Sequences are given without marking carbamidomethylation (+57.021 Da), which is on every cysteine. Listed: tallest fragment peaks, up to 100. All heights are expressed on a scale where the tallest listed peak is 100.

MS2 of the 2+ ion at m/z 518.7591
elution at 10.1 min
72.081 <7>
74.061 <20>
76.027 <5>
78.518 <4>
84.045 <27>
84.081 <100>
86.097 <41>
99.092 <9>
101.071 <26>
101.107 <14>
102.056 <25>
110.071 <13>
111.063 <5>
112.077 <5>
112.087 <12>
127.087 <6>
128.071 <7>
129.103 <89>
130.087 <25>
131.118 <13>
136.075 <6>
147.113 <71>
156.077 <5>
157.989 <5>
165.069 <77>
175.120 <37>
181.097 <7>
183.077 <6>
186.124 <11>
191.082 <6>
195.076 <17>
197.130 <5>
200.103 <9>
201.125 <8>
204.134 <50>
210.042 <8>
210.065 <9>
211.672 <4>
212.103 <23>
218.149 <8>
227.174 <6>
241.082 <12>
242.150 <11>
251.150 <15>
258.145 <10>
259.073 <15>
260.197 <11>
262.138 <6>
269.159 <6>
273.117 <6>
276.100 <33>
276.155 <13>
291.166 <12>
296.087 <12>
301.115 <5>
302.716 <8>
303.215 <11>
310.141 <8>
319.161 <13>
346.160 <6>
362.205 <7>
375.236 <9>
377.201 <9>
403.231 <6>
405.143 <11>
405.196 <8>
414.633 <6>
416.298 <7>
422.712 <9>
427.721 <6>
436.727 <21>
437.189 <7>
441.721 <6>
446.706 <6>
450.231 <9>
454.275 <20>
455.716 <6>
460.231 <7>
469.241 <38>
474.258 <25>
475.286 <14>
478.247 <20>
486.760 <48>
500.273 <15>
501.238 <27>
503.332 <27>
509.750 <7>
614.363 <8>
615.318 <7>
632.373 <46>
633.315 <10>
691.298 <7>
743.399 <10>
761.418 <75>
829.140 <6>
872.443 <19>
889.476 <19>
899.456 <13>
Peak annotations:
y(1) +K	147.11
y(2) +R	303.22
y(3) +L	416.30
y(4) +S	503.33
y(5) +E	632.37
y(6) +E	761.42
y(7) +Q	889.48
b(2) +M[+15.9949]Q	276.10
b(3) +E	405.14
y(1)-H2O	129.10
y(1)-NH3	130.09
y(5)-H2O	614.36
y(6)-H2O	743.40
y(7)-NH3	872.44
y(7)-NH3^2+	436.73
b(2)-CH4SO	212.10
b(2)-NH3	259.07
b(7)-NH3^2+	437.19
precursor-CH4SO^2+	486.76
precursor-H2O^2+	509.75
imm(E-H2O)	84.05
imm(K-NH3)	84.08
imm(L/I)	86.10
imm(Q)	101.07
imm(K)	101.11
imm(E)	102.06
imm(R-NH3)	112.09
Interpretation: M[+15.9949]QEESLRK (0.99)
Mods: oxidation on M1 | Molecular formula: C41H73N13O16S | Monoisotopic mass: 1035.5019 Da | Mass error: +1.7 ppm | Explained intensity: 50% | Protein's organism: Caenorhabditis elegans | Residues whose order the peaks leave open: none

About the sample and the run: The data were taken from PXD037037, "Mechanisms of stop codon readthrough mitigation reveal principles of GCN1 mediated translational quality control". The study covers Caenorhabditis elegans and Homo sapiens. The proteins were cleaved with trypsin. The instrument was Q Exactive HF, and the fragmentation method was HCD.